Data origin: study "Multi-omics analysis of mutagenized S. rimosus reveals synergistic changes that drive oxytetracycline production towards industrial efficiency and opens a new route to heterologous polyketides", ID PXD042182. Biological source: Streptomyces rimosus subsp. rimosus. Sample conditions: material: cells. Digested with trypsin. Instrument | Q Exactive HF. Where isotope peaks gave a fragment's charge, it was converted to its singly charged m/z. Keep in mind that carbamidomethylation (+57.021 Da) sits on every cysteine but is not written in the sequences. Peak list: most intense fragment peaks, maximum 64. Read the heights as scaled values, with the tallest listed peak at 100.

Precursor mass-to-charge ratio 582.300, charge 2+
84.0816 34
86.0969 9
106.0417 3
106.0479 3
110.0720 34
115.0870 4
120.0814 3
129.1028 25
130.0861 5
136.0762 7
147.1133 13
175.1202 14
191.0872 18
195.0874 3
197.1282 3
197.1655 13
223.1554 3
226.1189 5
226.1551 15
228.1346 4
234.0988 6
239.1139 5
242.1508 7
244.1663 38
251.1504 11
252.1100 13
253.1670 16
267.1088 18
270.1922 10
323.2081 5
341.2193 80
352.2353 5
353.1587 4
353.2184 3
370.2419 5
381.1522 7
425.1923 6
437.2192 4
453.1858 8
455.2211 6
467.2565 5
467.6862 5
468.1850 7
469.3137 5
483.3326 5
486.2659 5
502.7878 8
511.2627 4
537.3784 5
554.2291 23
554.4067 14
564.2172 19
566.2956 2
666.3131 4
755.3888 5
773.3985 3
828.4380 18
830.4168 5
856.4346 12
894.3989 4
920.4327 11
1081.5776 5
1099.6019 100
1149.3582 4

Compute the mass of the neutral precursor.
The value is 1162.585 Da, the product of (m/z − 1.00728) and 2.

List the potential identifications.
LRPMTSSM(ox)PK
Probability: 99%

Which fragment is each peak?
244.1663 → y2
84.0816 → K-NH3 immonium
129.1028 → y1-H2O
253.1670 → b2-NH3
226.1551 → y2-H2O
147.1133 → y1
856.4346 → b8-CH4SO
920.4327 → b8
270.1922 → b2
86.0969 → L/I immonium
130.0861 → y1-NH3
755.3888 → b7-H2O
894.3989 → y8
666.3131 → y6
773.3985 → b7

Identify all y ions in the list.
y1, y2, y6 and y8.